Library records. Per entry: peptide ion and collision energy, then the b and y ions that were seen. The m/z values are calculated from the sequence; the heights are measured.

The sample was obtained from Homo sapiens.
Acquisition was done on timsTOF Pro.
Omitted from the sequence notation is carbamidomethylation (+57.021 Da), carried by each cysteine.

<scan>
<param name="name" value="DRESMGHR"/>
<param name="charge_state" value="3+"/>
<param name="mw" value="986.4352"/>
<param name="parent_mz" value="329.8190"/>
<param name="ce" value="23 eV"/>
<mz>272.135 312.178 369.199 401.178 407.169 436.711 488.210 500.240 587.272 619.250 676.272 716.314</mz>
<RelativeIntensity>29 17 88 33 6 23 100 25 17 31 20 41</RelativeIntensity>
<label>"b2" "y2" "y3" "b3" "b7^2+" "y7^2+" "b4" "y4" "y5" "b5" "b6" "y6"</label>
</scan>

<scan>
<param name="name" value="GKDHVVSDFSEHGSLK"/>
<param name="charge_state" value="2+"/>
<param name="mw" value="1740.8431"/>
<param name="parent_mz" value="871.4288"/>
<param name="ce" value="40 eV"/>
<mz>347.229 404.250 438.210 537.278 541.309 636.346 670.352 723.378 757.384 838.405 904.452 1019.479 1106.511 1201.548 1205.580 1304.648 1338.607 1395.629</mz>
<RelativeIntensity>40 28 34 100 19 73 17 6 21 29 18 43 49 52 8 14 19 14</RelativeIntensity>
<label>"y3" "y4" "b4" "b5" "y5" "b6" "y6" "b7" "y7" "b8" "y8" "y9" "y10" "b11" "y11" "y12" "b12" "b13"</label>
</scan>

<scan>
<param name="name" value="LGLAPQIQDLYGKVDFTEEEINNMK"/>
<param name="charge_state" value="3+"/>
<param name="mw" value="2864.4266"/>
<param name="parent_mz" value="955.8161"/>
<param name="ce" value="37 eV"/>
<mz>284.197 355.234 452.287 580.345 619.323 693.429 748.366 1087.010 1256.107 1291.626 1294.648 1369.594</mz>
<RelativeIntensity>79 100 38 81 57 51 19 36 87 52 73 46</RelativeIntensity>
<label>"b3" "b4" "b5" "b6" "y5" "b7" "y6" "y18^2+" "y21^2+" "y22^2+" "b23^2+" "y11"</label>
</scan>

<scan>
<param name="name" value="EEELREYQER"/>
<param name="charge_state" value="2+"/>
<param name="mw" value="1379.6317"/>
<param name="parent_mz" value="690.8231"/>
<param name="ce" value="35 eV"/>
<mz>259.092 304.162 388.135 432.220 501.219 595.283 657.320 724.326 786.363 1206.527</mz>
<RelativeIntensity>70 67 12 100 47 72 54 11 12 12</RelativeIntensity>
<label>"b2" "y2" "b3" "y3" "b4" "y4" "b5" "y5" "b6" "b9"</label>
</scan>

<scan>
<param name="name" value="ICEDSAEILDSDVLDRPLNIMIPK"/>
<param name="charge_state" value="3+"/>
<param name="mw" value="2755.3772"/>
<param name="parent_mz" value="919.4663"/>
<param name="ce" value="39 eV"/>
<mz>244.166 274.122 357.250 403.165 518.192 541.331 605.224 676.261 704.921 762.434 805.303 805.950 863.464 916.423 918.387 920.006 976.548 1021.491 1041.069 1076.588 1078.512 1081.655 1120.104 1177.617 1200.575 1242.139 1305.643</mz>
<RelativeIntensity>31 57 73 26 71 40 26 24 50 39 50 66 42 96 23 33 89 82 100 11 90 48 61 48 13 76 38</RelativeIntensity>
<label>"y2" "b2" "y3" "b3" "b4" "y9^2+" "b5" "b6" "y12^2+" "y13^2+" "b7" "y14^2+" "y15^2+" "b16^2+" "b8" "y16^2+" "y17^2+" "b18^2+" "y18^2+" "y19^2+" "b19^2+" "y9" "y20^2+" "y21^2+" "b21^2+" "y22^2+" "b23^2+"</label>
</scan>

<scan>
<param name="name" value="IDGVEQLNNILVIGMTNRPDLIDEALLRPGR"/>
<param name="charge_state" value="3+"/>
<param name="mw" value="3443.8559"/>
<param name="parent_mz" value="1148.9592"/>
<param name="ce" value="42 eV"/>
<mz>229.118 385.208 391.753 514.251 626.872 755.393 1069.081 1096.563 1118.615 1153.612 1466.313</mz>
<RelativeIntensity>76 47 88 94 100 24 58 12 65 63 48</RelativeIntensity>
<label>"b2" "b4" "y7^2+" "b5" "y11^2+" "b7" "y19^2+" "b10" "y20^2+" "b21^2+" "y26^2+"</label>
</scan>

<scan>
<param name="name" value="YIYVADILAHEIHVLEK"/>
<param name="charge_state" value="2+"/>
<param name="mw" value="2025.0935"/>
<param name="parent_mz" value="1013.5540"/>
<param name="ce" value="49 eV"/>
<mz>276.155 277.155 389.239 440.218 488.308 539.286 610.324 625.367 725.350 738.451 838.435 867.493 951.519 1004.552 1075.589 1188.674 1301.758 1487.822</mz>
<RelativeIntensity>38 98 39 100 44 17 55 82 40 29 25 18 51 38 18 7 28 15</RelativeIntensity>
<label>"y2" "b2" "y3" "b3" "y4" "b4" "b5" "y5" "b6" "y6" "b7" "y7" "b8" "y8" "y9" "y10" "y11" "y13"</label>
</scan>

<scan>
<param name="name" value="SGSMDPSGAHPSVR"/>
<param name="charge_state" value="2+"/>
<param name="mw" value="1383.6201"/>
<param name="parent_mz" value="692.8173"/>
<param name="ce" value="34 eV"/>
<mz>232.093 361.219 363.133 458.272 478.160 575.213 595.331 662.245 666.368 719.266 723.390 790.304 810.422 907.474 927.362 1022.501 1024.415 1153.542 1210.516 1240.574</mz>
<RelativeIntensity>19 18 5 100 42 9 27 9 11 11 19 14 30 75 18 12 4 4 5 3</RelativeIntensity>
<label>"b3" "y3" "b4" "y4" "b5" "b6" "y5" "b7" "y6" "b8" "y7" "b9" "y8" "y9" "b10" "y10" "b11" "y11" "b13" "y12"</label>
</scan>

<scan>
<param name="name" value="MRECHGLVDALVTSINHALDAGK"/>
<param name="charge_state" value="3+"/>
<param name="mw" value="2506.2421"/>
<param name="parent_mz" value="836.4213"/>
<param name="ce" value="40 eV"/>
<mz>204.134 275.171 386.155 390.198 442.697 492.231 549.745 563.796 574.320 585.263 613.330 641.805 691.339 711.378 714.281 741.863 825.421 884.387 938.505 967.472 983.455 1025.537 1098.482 1117.046 1126.585 1181.076 1225.654 1282.603</mz>
<RelativeIntensity>53 53 50 57 10 67 56 43 41 100 48 17 55 10 57 20 22 44 9 40 38 21 18 9 20 57 23 30</RelativeIntensity>
<label>"y2" "y3" "b6^2+" "y4" "b7^2+" "b8^2+" "b9^2+" "y11^2+" "y6" "b10^2+" "y12^2+" "b11^2+" "b12^2+" "y7" "b5" "b13^2+" "y8" "b7" "y9" "b17^2+" "b8" "y10" "b9" "b20^2+" "y11" "b22^2+" "y12" "b11"</label>
</scan>

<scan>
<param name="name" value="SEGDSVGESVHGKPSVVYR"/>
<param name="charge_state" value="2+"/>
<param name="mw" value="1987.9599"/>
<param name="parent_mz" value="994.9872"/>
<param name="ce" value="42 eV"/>
<mz>338.182 389.130 437.251 575.231 623.351 632.252 720.404 761.295 848.499 905.520 1042.579 1084.454 1141.476 1141.648 1269.571</mz>
<RelativeIntensity>40 27 60 25 50 100 45 74 12 41 27 56 11 32 34</RelativeIntensity>
<label>"y2" "b4" "y3" "b6" "y5" "b7" "y6" "b8" "y7" "y8" "y9" "b11" "b12" "y10" "b13"</label>
</scan>

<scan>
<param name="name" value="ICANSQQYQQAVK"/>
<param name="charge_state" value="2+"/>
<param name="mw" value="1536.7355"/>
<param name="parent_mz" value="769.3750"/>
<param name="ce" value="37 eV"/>
<mz>246.181 274.122 317.218 345.159 445.277 459.202 546.234 573.336 674.293 736.399 802.351 864.457 965.415 992.516 1079.548 1093.473 1193.591 1264.628 1292.569 1424.659</mz>
<RelativeIntensity>54 34 24 100 31 31 25 70 37 14 5 23 19 24 32 21 25 6 7 5</RelativeIntensity>
<label>"y2" "b2" "y3" "b3" "y4" "b4" "b5" "y5" "b6" "y6" "b7" "y7" "b8" "y8" "y9" "b9" "y10" "y11" "b11" "y12"</label>
</scan>

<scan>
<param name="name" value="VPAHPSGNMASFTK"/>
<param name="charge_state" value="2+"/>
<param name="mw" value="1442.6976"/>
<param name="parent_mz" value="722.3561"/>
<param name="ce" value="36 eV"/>
<mz>395.229 405.224 684.339 942.435 962.451 1039.488 1049.483</mz>
<RelativeIntensity>55 100 68 45 15 88 18</RelativeIntensity>
<label>"y3" "b4" "y6" "y9" "b10" "y10" "b11"</label>
</scan>

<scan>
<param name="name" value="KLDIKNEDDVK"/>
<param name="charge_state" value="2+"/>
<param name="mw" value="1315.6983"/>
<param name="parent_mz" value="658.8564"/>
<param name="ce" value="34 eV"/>
<mz>242.186 246.181 357.213 361.208 470.297 476.235 598.392 605.278 719.321 841.478 847.416 956.505 960.500 1071.532 1075.527 1170.600 1188.611</mz>
<RelativeIntensity>84 58 64 53 40 70 62 40 100 60 52 53 27 57 58 39 16</RelativeIntensity>
<label>"b2" "y2" "b3" "y3" "b4" "y4" "b5" "y5" "y6" "b7" "y7" "b8" "y8" "b9" "y9" "b10" "y10"</label>
</scan>

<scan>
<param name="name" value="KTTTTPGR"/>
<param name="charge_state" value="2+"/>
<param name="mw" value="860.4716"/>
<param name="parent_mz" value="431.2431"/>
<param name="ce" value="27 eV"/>
<mz>230.150 329.193 331.198 430.241 432.245 531.289 533.293 632.336 687.367 733.384</mz>
<RelativeIntensity>25 40 33 25 44 75 24 100 39 89</RelativeIntensity>
<label>"b2" "y3" "b3" "y4" "b4" "y5" "b5" "y6" "b7" "y7"</label>
</scan>